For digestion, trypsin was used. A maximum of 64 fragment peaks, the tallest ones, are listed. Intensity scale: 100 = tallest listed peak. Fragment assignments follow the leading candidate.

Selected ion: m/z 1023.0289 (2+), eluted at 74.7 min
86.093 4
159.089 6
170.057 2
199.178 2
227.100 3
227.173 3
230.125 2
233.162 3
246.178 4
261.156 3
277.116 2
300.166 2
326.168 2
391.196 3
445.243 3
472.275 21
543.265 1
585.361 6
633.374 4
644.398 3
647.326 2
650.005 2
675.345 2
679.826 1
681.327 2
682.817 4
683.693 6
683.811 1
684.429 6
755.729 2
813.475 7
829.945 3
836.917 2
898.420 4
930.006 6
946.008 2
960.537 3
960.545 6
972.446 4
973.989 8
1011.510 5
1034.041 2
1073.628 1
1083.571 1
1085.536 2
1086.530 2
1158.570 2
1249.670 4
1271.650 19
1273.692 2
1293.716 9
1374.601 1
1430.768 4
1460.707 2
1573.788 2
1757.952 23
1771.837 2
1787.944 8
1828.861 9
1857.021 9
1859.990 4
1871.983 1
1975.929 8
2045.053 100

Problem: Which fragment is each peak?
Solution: 246.178 [y2+], 472.275 [y4+], 585.361 [y5+], 684.429 [y6+], 813.475 [y7+], 960.537 [y8+], 1073.628 [y9+], 1787.944 [y15+], 930.006 [y16++], 972.446 [b8+], 1085.536 [b9+], 543.265 [b9++], 681.327 [b11++], 1460.707 [b12+], 1573.788 [b13+], 230.125 [a2+], 2045.053 [precursor+], 159.089 [imm(W)]

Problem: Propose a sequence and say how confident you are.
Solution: WADNLDKEIFEVIPEVK - 99%